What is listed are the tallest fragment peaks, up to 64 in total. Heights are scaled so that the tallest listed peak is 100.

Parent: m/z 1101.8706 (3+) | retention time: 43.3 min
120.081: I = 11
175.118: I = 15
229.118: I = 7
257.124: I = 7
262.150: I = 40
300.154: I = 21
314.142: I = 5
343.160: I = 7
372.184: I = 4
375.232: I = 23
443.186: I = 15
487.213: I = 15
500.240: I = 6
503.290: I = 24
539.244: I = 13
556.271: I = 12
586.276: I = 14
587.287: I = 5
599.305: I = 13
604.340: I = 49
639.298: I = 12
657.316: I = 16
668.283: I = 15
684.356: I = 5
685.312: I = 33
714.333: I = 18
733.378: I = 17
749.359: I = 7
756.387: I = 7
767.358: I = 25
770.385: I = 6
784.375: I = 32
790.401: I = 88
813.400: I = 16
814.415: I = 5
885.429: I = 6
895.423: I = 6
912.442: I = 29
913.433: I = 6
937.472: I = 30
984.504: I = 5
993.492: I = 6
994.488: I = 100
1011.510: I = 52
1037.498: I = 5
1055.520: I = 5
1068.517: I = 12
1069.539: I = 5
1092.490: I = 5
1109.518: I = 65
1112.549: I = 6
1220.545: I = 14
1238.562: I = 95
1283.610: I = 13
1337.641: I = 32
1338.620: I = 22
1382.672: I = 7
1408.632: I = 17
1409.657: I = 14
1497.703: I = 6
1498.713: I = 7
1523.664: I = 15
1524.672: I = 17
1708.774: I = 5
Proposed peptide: NAAGELEVQVGSQVDVALDAVEDGFGETQLSR [secure, 99%]
Modifications: none; Formula: C139H223N39O54; Intensity explained: 82%; Bonds covered: 25 of 31; Precursor neutral mass: 3302.590 Da; Residues whose order the peaks leave open: N1-A3, S12-Q13, V16-L18, D19-A20
Marked peaks: imm(F) = 120.081; y1 = 175.118; internal EV = 229.118; b3 = 257.124; y2 = 262.150; internal GEL = 300.154; b4 = 314.142; internal QVD = 343.160; internal QVGS = 372.184; y3 = 375.232; b5 = 443.186; y4 = 503.290; b6-17 = 539.244; b6 = 556.271; y5 = 604.340; a7 = 657.316; b7-17 = 668.283; b7 = 685.312; y6 = 733.378; a8 = 756.387; b8-17 = 767.358; b8 = 784.375; y7 = 790.401; b9-17 = 895.423; b9 = 912.442; y8 = 937.472; b10-18 = 993.492; y9 = 994.488; b10 = 1011.510; b11 = 1068.517; y10-17 = 1092.490; y10 = 1109.518; y11-18 = 1220.545; y11 = 1238.562; b13 = 1283.610; y12 = 1337.641; b14 = 1382.672; b15 = 1497.703; b15 M+1 = 1498.713; y14 = 1523.664; y14 M+1 = 1524.672

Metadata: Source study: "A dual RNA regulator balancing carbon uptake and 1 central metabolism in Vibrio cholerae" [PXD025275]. The biological source of the sample is Vibrio cholerae O1 biovar El Tor str. N16961. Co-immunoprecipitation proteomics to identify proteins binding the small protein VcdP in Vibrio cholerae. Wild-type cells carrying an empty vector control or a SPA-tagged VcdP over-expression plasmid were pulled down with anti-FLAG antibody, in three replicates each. Anti-FLAG co-immunoprecipitation from mid-log LB cultures; SP3 cleanup, reduction, alkylation, trypsin digestion; nanoLC on Acclaim PepMap C18 (50 cm) coupled to Q Exactive Plus; Proteome Discoverer SequestHT search. The sample: material: cell lysate immunoprecipitate; genotype: wild type with SPA-tagged vcdP over-expression plasmid; treatment: anti-FLAG pull-down; medium: LB; time: mid-log phase. The peptides result from digestion with trypsin. How were the spectra acquired? On Q Exactive Plus, using HCD.